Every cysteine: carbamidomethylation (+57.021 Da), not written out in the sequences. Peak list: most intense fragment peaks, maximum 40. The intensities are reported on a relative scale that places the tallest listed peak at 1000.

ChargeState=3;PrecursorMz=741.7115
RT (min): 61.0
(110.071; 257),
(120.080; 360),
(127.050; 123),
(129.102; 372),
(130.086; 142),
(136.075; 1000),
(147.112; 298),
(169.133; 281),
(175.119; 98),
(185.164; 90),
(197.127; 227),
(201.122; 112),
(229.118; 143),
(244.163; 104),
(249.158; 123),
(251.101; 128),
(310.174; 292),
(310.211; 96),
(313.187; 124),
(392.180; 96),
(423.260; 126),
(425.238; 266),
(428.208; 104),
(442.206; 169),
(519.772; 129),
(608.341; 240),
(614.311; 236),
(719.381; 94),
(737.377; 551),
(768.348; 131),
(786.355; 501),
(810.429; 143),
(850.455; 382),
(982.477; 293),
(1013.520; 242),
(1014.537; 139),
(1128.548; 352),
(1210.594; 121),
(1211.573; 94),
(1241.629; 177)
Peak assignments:
ion	m/z
y1+ +K	147.112
y2+ +Y	310.174
y3+ +L	423.260
y5+ +NA	608.341
y6+ +E	737.377
y7+ +L	850.455
y8+ +Y	1013.520
y9+ +D	1128.548
y10+ +L	1241.629
y12++ +PV	719.381
b8+	786.355
b9++ +P	442.206
b10+ +V	982.477
b12+ +LD	1210.594
y1-H2O+	129.102
y1-NH3+	130.086
b8-H2O+	768.348
internal PV-CO	169.133
internal PV	197.127
internal LD-CO	201.122
internal LD	229.118
internal PVL	310.211
internal PSK	313.187
internal LDY	392.180
internal PVLD	425.238
internal DPSK	428.208
internal PSKETA	614.311
immonium Y	136.075
Peptide matches:
- GDPSKETAPVLDYLENALYK (99%)
Modified residues: none
Precursor mass error: +0.9 ppm
Share of listed intensity explained: 80%
Backbone bonds with an ion: 11 of 19
Observed mass: 2222.113 Da
Residues whose order the peaks leave open: G1-A8, N16-A17

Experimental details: organism=Arabidopsis thaliana. Recorded for this sample: strain: Col-0; material: seedling nuclei; time: 15-day-old seedlings; medium: MS medium with 1% sucrose; extract: nuclear protein extract. Digestion protease: trypsin. Instrument: Q Exactive Plus.